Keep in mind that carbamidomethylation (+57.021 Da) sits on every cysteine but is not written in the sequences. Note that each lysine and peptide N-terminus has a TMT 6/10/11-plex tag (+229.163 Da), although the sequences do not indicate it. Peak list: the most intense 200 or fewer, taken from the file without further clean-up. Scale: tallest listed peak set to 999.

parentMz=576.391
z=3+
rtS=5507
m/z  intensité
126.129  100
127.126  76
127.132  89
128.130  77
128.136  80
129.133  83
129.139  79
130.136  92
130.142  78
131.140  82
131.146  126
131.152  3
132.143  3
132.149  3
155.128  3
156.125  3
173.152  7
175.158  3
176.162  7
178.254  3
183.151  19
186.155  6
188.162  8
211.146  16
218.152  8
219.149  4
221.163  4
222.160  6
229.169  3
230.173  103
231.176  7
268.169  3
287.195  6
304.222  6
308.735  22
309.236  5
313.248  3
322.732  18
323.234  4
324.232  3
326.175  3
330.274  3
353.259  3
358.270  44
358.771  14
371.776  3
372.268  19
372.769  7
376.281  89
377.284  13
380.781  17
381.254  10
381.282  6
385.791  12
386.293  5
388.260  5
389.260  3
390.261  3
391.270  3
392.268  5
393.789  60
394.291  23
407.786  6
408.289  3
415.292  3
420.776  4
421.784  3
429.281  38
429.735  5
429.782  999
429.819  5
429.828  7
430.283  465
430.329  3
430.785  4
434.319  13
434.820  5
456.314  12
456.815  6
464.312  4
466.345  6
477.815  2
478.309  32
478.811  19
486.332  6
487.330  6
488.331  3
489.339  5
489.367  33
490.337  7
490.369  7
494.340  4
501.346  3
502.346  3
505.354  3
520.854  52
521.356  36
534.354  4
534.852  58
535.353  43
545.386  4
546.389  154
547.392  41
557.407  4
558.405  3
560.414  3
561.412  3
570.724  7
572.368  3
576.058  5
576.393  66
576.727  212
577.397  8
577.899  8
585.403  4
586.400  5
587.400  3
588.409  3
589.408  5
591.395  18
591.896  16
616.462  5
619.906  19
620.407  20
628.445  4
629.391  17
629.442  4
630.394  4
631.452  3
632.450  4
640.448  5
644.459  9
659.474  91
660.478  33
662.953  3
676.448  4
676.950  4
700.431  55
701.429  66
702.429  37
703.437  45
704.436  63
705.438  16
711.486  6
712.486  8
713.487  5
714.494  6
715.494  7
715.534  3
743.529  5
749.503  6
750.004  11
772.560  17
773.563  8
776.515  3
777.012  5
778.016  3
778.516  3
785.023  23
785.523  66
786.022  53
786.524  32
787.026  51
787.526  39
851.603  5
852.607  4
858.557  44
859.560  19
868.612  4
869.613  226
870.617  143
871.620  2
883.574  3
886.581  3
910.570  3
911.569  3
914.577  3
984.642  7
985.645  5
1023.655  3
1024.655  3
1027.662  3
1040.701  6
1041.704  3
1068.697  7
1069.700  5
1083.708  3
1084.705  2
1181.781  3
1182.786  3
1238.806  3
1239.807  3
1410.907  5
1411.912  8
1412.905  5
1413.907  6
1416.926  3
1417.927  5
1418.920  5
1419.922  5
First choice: GKVDPLLGLK
Confidence in the match: 99%
Modifications: only the fixed ones
Elemental formula: C72[13C]12H146N15[15N]3O19
Monoisotopic mass: 1726.1325 Da
Matched intensity: 72%
Cleavages seen: 9 of 9
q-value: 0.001
Residues the ladder does not order: none
Peak labels:
reporter: 126.129
reporter: 127.126
reporter: 127.132
reporter: 128.130
reporter: 128.136
reporter: 129.133
reporter: 129.139
reporter: 130.136
reporter: 130.142
reporter: 131.140
reporter: 131.146
reporter: 131.152
reporter 13C: 132.143
reporter 13C: 132.149
internal PL-CO: 183.151
internal PL: 211.146
whole tag: 230.173
whole tag 13C: 231.176
b1: 287.195
b2^2: 322.732
b2^2 13C: 323.234
internal PLL: 324.232
internal DPL: 326.175
y1-H2O: 358.270
b3^2: 372.268
b3^2 13C: 372.769
y1: 376.281
y1 13C: 377.284
internal PLLG: 381.254
b4-H2O^2: 420.776
b4^2: 429.782
b4^2 13C: 430.283
b4^2 13C2: 430.785
b5^2: 478.309
b5^2 13C: 478.811
y2: 489.367
y2 13C: 490.369
internal PLLGL: 494.340
b6^2: 534.852
b6^2 13C: 535.353
y3: 546.389
y3 13C: 547.392
internal KVD: 572.368
precursor^3: 576.393
b7^2: 591.395
b7^2 13C: 591.896
a2: 616.462
b8^2: 619.906
b8^2 13C: 620.407
b2: 644.459
y4: 659.474
y4 13C: 660.478
b9^2: 676.448
b9^2 13C: 676.950
a3: 715.534
b3: 743.529
y5: 772.560
y5 13C: 773.563
b4: 858.557
b4 13C: 859.560
y6: 869.613
y6 13C: 870.617
y6 13C2: 871.620
y7: 984.642
y7 13C: 985.645
a6: 1040.701
a6 13C: 1041.704
b6: 1068.697
b6 13C: 1069.700
y8: 1083.708
y8 13C: 1084.705
b7: 1181.781
b7 13C: 1182.786
b8: 1238.806
b8 13C: 1239.807

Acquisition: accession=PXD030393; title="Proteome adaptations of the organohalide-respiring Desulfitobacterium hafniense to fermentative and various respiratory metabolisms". Derived from Desulfitobacterium hafniense DCB-2. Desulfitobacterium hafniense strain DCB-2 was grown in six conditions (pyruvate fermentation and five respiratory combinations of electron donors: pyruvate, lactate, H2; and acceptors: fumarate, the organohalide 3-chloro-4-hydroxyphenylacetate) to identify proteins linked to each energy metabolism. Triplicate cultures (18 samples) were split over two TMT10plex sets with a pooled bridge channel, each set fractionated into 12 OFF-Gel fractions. Sample details: strain: DCB-2; material: cells; extract: OFF-Gel peptide fraction; fraction: 11. Proteolysis was carried out with trypsin. The fragmentation method was HCD, and the measurements were made on Orbitrap Fusion Lumos.